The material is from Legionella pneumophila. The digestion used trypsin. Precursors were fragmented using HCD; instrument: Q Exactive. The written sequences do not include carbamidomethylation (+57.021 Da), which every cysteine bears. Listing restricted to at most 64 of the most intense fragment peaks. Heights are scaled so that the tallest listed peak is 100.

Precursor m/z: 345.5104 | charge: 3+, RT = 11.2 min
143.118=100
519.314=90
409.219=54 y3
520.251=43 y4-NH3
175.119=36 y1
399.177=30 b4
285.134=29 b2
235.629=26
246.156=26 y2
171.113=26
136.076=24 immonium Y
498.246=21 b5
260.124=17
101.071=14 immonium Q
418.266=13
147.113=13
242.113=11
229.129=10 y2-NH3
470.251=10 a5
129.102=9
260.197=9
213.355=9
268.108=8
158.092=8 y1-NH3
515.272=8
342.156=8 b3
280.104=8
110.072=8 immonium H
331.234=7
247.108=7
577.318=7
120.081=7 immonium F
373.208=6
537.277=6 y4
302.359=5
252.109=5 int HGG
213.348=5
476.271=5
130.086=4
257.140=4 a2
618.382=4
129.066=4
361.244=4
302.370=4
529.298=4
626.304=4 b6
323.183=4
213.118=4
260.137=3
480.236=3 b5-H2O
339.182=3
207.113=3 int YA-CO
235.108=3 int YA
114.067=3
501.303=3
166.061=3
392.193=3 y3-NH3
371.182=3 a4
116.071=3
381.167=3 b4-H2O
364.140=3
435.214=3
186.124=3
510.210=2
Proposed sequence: FHGGVQYAR
Match confidence: 0.99
Other contenders: n/a
Modifications: none
Error: +0.0 ppm
Intensity explained: 45%
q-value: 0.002
Residues the ladder does not order: F1-H2